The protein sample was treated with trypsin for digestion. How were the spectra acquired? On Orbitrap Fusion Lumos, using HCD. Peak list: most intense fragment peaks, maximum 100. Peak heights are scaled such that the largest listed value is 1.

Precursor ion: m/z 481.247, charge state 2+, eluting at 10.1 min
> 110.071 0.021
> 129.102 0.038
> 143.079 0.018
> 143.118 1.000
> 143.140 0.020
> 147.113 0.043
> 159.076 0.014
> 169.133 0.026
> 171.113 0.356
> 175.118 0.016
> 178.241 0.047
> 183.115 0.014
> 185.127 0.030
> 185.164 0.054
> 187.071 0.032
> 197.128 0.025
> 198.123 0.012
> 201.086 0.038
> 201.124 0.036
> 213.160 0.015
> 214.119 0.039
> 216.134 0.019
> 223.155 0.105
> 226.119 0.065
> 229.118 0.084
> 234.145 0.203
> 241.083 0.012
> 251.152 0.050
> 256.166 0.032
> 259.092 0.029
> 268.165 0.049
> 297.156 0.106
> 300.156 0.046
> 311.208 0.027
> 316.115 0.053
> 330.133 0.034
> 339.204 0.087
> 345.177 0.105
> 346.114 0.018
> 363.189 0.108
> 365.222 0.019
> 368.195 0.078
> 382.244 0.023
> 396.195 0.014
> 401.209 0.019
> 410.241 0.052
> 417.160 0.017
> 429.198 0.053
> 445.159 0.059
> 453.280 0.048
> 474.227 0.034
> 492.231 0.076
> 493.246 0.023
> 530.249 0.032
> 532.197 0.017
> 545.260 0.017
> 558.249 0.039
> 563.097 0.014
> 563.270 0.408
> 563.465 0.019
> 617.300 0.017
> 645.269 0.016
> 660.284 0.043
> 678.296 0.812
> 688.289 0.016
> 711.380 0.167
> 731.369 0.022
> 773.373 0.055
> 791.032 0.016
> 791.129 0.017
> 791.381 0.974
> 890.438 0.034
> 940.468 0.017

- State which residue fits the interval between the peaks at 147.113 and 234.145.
  Peak-to-peak difference 87.032; matches serine (S), residue mass 87.032.

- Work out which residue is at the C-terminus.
  Lysine, written K.

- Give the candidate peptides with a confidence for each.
  AVIDAEESK - confident

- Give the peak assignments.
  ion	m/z
y_1	147.11
y_2	234.15
y_3	363.19
y_4	492.23
y_5	563.27
y_6	678.30
y_7	791.38
y_7 2+	396.20
y_8	890.44
b_2	171.11
y_1-H2O	129.10
y_2-H2O	216.13
y_3-H2O	345.18
y_4-H2O	474.23
y_5-H2O	545.26
y_6-H2O	660.28
y_7-H2O	773.37
a_2	143.12
int. DA-CO	159.08
int. VI-CO	185.16
int. DA	187.07
int. AE	201.09
int. ID-CO	201.12
int. VI	213.16
int. ID	229.12
int. EE-H2O	241.08
int. EE	259.09
int. IDA	300.16
int. DAE	316.12
int. AEE	330.13
int. AEES	417.16
int. IDAE	429.20
int. DAEE	445.16